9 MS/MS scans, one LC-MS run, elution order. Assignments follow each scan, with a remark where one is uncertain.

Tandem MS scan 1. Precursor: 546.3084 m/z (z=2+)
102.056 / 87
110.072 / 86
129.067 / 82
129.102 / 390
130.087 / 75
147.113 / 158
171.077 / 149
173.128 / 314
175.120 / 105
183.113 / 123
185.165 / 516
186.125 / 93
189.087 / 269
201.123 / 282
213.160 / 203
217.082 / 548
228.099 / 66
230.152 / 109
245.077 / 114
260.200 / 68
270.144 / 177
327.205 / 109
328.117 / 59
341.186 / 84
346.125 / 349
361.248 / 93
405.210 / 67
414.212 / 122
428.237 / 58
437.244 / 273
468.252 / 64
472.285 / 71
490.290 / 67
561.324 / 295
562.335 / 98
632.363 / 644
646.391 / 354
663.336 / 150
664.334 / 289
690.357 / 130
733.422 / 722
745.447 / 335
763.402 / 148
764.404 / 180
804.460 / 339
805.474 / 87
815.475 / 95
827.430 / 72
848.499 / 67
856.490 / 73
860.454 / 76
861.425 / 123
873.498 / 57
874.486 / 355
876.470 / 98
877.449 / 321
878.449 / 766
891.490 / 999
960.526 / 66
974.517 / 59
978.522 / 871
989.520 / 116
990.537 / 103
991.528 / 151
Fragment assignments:
175.120,y1
646.391,y6
733.422,y7
804.460,y8
891.490,y9
978.522,y10
201.123,b2
437.244,y9-H2O²⁺
183.113,b2-H2O
270.144,b3-H2O
341.186,b4-H2O
173.128,a2
Peptide candidates:
  ISSASTGSILR - very high, 98%
Backbone bonds with an ion: 6 of 10
Precursor neutral mass: 1090.602 Da
Likely also present: TDELAAETIK/2 at m/z 545.78, with y1 147.113, b2 217.082, y2 260.200, b3 346.125, y3 361.248, y4 490.290, y5 561.324, y6 632.363, y7 745.447, y8 874.486, y9 989.520

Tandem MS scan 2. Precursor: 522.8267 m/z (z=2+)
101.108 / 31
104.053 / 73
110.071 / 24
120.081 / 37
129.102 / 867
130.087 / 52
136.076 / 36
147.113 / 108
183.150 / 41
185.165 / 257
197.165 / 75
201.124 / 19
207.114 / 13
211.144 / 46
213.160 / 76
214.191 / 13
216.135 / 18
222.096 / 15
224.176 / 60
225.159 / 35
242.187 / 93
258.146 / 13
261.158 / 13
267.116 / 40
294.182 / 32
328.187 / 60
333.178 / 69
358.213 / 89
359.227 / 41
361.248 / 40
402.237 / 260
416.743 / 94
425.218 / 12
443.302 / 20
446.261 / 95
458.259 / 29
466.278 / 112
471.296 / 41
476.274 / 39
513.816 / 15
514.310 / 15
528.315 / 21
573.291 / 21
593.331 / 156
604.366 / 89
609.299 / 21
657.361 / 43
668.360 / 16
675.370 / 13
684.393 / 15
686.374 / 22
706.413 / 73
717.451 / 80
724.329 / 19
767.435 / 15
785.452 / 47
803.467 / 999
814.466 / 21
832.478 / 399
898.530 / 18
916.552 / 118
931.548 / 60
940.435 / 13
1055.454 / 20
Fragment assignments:
147.113,y1
333.178,y3
446.261,y4
593.331,y5
706.413,y6
803.467,y7
402.237,y7²⁺
916.552,y8
242.187,b2
129.102,y1-H2O
130.087,y1-NH3
258.146,y2-H2O
785.452,y7-H2O
224.176,b2-H2O
225.159,b2-NH3
101.108,a1
214.191,a2
513.816,p-H2O²⁺
514.310,p-NH3²⁺
183.150,int LP-CO
211.144,int LP
261.158,int LF
358.213,int PLF
471.296,int LPLF
528.315,int PLFIG
657.361,int PLFIGE
120.081,immonium F
Peptide candidates:
  KLPLFIGEK - very high, 99%
Backbone bonds with an ion: 7 of 8
Precursor neutral mass: 1043.639 Da

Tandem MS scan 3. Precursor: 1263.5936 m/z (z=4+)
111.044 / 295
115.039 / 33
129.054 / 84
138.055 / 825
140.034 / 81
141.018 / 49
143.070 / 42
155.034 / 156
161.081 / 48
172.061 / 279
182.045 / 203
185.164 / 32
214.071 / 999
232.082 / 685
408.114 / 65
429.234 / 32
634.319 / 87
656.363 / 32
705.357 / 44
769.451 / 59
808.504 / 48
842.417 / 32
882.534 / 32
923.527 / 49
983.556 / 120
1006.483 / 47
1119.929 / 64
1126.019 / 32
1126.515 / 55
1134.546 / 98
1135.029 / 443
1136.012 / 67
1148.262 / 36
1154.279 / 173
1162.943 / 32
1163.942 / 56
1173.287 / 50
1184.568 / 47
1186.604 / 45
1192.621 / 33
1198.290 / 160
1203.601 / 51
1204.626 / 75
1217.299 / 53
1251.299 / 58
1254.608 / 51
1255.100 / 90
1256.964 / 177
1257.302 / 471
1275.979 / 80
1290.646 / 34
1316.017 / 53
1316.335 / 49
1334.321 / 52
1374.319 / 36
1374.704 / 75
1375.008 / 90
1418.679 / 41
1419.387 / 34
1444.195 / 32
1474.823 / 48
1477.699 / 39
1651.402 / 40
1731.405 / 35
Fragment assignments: none made
Peptide candidates: none found
Precursor neutral mass: 5050.345 Da

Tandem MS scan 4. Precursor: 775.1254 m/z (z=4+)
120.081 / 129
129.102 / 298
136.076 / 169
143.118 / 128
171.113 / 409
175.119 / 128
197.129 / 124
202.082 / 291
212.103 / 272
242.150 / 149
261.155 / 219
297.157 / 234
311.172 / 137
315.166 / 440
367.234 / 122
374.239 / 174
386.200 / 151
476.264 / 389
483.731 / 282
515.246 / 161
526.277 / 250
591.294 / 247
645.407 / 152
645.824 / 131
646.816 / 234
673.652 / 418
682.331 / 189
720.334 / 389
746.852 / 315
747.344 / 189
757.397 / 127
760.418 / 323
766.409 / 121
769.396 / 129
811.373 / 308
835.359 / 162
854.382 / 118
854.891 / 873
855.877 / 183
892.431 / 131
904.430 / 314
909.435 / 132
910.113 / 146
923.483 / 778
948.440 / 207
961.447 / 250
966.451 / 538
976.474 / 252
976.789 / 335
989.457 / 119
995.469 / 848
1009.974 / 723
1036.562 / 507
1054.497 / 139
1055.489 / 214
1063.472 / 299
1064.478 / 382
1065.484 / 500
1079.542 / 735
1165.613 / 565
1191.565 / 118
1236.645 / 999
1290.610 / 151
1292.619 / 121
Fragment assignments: none made
Peptide candidates: unknown
Precursor neutral mass: 3096.472 Da
Several fragments fit a peptide of similar m/z: NSIAELYDTGIIGGK/2 at m/z 775.90, with b2 202.082, y3 261.155, b3 315.166, y4 374.239, b4 386.200, b5 515.246, y8 760.418, y9 923.483, y10 1036.562, y11 1165.613, y12 1236.645

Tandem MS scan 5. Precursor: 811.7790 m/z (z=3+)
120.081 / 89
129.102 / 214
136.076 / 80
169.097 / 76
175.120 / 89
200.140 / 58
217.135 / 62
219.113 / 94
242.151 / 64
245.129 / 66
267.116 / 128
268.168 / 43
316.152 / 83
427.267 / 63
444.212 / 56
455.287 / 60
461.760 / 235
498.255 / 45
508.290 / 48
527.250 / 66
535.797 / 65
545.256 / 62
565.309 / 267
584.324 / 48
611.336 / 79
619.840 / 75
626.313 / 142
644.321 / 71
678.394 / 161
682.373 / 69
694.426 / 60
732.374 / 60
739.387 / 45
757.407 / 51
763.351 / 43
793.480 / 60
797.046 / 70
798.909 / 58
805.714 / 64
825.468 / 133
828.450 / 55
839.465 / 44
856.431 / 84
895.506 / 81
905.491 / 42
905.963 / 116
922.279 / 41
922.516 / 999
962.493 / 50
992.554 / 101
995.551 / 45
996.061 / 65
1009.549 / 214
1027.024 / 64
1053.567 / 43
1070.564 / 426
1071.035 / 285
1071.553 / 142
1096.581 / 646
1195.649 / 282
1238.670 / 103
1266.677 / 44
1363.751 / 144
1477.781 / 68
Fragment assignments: none made
Peptide candidates: not identified
Precursor neutral mass: 2432.315 Da

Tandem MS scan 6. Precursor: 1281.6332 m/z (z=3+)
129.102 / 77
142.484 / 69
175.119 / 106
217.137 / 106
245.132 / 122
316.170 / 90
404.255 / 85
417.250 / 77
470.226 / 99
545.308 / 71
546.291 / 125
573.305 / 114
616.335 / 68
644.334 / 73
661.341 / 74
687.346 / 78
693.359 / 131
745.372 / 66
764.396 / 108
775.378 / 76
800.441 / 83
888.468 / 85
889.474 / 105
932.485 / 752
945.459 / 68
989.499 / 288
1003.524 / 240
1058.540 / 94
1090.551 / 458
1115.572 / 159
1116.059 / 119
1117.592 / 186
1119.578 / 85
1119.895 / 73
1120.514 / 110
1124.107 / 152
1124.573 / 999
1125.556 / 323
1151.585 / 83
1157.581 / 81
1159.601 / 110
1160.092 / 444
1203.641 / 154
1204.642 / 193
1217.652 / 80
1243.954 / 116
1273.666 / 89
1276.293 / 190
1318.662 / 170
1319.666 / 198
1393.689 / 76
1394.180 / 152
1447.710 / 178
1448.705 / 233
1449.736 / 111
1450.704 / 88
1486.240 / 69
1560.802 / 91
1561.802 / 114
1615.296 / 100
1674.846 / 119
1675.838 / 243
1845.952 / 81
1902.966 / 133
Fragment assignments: none made
Peptide candidates: unknown
Precursor neutral mass: 3841.878 Da
Several fragments fit a peptide of similar m/z: MIAPTFGGINLEDISAPAAFEIER/2 at m/z 1281.65, with y1 175.119, b2 245.132, b3 316.170, y4 546.291, b6 661.341, y5 693.359, y6 764.396, b8 775.378, b9 888.468, y8 932.485, y9 1003.524, y10 1090.551, y11 1203.641, y12 1318.662, y13 1447.710

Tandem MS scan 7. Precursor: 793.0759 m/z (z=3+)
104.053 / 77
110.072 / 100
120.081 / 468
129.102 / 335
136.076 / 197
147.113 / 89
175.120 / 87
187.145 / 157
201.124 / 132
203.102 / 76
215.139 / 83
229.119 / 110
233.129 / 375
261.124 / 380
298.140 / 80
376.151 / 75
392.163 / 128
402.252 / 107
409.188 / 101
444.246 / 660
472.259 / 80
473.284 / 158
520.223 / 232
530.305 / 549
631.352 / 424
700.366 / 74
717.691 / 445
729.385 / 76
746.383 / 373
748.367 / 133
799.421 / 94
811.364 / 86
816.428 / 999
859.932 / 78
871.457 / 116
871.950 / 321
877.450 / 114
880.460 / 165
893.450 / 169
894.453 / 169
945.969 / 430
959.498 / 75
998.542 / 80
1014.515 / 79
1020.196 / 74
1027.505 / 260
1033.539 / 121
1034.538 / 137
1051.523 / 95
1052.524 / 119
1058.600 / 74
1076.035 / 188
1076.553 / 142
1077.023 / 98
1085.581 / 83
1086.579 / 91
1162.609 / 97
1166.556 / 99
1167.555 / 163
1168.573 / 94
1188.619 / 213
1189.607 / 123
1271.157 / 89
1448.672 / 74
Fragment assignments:
175.120,y1
877.450,y7
1033.539,y9
472.259,b8²⁺
1085.581,b10
859.932,b16²⁺
959.498,y8-NH3
104.053,immonium M
120.081,immonium F
1034.538,y9+i
1086.579,b10+i
Peptide candidates:
  NRLFNNIAAAMQGVSMEIIER - very low, 30%
Precursor neutral mass: 2376.206 Da

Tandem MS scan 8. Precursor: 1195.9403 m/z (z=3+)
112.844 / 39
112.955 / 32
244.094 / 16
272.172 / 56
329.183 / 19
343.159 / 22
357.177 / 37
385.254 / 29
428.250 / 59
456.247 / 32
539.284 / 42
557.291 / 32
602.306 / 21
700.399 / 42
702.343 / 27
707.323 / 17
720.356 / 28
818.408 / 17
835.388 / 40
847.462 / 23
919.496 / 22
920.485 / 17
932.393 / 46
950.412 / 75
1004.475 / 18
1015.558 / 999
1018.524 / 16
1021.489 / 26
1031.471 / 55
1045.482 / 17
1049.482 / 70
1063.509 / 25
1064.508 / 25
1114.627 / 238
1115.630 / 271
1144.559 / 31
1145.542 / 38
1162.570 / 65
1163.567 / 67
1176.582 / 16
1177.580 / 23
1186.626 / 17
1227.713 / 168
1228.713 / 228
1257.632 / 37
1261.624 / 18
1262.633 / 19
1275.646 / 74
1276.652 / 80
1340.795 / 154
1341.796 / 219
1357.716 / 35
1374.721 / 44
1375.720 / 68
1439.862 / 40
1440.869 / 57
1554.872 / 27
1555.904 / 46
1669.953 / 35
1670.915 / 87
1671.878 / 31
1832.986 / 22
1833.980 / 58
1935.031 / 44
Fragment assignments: none made
Peptide candidates: unassigned
Precursor neutral mass: 3584.799 Da

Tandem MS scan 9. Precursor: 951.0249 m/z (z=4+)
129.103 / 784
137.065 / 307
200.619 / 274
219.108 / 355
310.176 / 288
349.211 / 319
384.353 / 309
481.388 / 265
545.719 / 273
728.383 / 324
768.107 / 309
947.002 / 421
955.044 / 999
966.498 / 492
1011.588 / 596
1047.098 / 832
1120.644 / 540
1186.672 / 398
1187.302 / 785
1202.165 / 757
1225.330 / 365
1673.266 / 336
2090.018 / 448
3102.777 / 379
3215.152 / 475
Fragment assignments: none made
Peptide candidates: no peptide assigned
Precursor neutral mass: 3800.070 Da

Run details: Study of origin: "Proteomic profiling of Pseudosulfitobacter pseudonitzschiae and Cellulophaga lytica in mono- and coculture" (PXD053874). The study's record names Cellulophaga lytica and Pseudosulfitobacter pseudonitzschiae. Digestion protease: trypsin. Fragmentation was carried out by HCD, with Orbitrap Exploris 480 as the instrument.